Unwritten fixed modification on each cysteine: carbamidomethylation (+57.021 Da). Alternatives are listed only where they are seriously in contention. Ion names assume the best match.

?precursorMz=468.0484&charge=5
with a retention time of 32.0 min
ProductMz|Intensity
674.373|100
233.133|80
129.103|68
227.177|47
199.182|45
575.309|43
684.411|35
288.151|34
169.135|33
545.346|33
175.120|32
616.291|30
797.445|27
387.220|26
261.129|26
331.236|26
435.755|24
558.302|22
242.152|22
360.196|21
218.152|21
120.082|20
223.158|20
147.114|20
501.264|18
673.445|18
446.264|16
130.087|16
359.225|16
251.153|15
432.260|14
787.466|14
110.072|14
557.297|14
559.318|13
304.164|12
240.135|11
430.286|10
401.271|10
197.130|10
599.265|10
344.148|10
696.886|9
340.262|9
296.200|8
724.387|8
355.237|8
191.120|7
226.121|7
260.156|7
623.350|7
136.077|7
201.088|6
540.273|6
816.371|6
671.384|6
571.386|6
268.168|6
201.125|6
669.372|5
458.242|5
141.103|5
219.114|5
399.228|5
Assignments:
y1 +R	175.120
y2 +E	304.164
y3 +K	432.260
y4 +L	545.346
y5 +K	673.445
y6++ +K	401.271
y10++	623.350
y11++ +F	696.886
b2 +RM	288.151
b3 +V	387.220
b4 +N	501.264
b5 +D	616.291
b7 +AE	816.371
b5-NH3	599.265
a2	260.156
a3	359.225
Imm-F	120.082
Best match: RMVNDAEKFAEEDKKLKER
Estimated probability: 99%
Alternatives: n/a
PTMs: none
Calculated monoisotopic mass: 2335.1954 Da
Error: +4.4 ppm
Intensity explained: 24%
Backbone bonds with an ion: 13 of 18
Taxon: Homo sapiens
Observed mass: 2335.206 Da
Order taken from the database: R1-M2, A6-E7, A10-D13

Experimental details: The sample was taken from Homo sapiens. Fragment ions were generated by HCD.